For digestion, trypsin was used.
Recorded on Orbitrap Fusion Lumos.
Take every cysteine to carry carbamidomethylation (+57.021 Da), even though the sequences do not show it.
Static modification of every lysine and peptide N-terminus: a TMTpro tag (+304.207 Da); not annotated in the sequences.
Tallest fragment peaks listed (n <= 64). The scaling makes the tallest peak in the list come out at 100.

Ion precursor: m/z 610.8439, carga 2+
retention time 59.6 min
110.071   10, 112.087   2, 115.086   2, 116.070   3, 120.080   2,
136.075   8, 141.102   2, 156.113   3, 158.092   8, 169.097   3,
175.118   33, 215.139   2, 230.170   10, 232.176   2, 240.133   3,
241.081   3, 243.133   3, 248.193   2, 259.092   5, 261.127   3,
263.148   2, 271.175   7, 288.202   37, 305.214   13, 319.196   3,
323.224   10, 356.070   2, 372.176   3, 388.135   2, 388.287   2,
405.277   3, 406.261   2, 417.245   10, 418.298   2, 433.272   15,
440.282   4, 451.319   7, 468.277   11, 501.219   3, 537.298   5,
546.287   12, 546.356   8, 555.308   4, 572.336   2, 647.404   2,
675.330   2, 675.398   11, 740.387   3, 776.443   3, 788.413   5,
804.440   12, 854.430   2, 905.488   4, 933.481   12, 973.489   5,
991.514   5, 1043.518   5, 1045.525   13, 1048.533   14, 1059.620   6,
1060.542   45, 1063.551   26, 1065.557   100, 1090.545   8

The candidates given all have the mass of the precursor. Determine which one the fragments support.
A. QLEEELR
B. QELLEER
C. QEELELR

A

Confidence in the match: 0.99
Interpreted peaks:
112.087  R-17 immonium
158.092  y1-17
175.118  y1
271.175  y2-17
288.202  y2
305.214  cleaved tag
372.176  int. LEE
388.135  int. EEE
405.277  a1
417.245  y3
433.272  b1
501.219  int. LEEE
546.287  y4
546.356  b2
647.404  a3
675.330  y5
675.398  b3
776.443  a4
788.413  y6
804.440  b4
905.488  a5
933.481  b5